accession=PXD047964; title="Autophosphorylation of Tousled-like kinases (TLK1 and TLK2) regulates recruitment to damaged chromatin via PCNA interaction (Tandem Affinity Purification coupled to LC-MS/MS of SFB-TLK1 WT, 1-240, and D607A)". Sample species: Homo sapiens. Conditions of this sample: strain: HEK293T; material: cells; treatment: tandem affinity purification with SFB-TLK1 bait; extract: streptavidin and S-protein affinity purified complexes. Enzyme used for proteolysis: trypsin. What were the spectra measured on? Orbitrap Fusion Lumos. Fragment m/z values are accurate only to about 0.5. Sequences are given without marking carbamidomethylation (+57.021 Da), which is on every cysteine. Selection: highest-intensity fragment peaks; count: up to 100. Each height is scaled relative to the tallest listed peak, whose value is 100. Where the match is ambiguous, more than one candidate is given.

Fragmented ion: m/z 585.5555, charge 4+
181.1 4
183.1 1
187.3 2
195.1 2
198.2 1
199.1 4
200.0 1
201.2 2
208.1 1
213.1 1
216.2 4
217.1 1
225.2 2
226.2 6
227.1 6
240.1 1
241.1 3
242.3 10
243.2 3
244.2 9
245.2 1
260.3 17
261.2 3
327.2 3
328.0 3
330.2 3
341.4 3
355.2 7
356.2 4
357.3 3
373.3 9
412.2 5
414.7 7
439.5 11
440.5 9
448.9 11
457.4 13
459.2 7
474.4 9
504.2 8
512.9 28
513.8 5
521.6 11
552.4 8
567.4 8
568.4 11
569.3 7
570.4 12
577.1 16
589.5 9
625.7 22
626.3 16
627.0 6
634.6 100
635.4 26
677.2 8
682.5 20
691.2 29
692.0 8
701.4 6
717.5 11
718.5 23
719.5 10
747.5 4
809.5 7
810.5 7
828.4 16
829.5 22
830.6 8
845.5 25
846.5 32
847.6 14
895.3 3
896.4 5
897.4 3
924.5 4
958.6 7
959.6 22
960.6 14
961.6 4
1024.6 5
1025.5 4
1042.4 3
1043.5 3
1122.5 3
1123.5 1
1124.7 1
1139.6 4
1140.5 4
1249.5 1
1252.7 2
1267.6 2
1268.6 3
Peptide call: KPFGHNQSQQDILQEN(+0.98)TILK
Reliability: 40%
Runners-up: KPFGHNQSQQ(+0.98)DILQENTILK, 15%; KPFGHN(+0.98)QSQQDILQENTILK, 15%; KPFGHNQSQ(+0.98)QDILQENTILK, 10%; anything else, 20%
Localization is not certain.
Fragment matches for the first candidate:
226.2: b2
242.3: y2-H2O
260.3: y2
341.4: b6++
373.3: y3 or b3
448.9: b8++
457.4: y4-NH3
474.4: y4
512.9: b9++
567.4: b5
577.1: b10++
589.5: y5
634.6: b11++
691.2: b12++
701.4: y6-NH3
718.5: y6
719.5: y6 iso1
747.5: b13++
809.5: b7
828.4: y7-H2O
829.5: y7-NH3
830.6: y7-NH3 iso1
846.5: y7
847.6: y7 iso1
896.4: b8
897.4: b8 iso1
959.6: y8
960.6: y8 iso1
1024.6: b9
1025.5: b9 iso1
1267.6: b11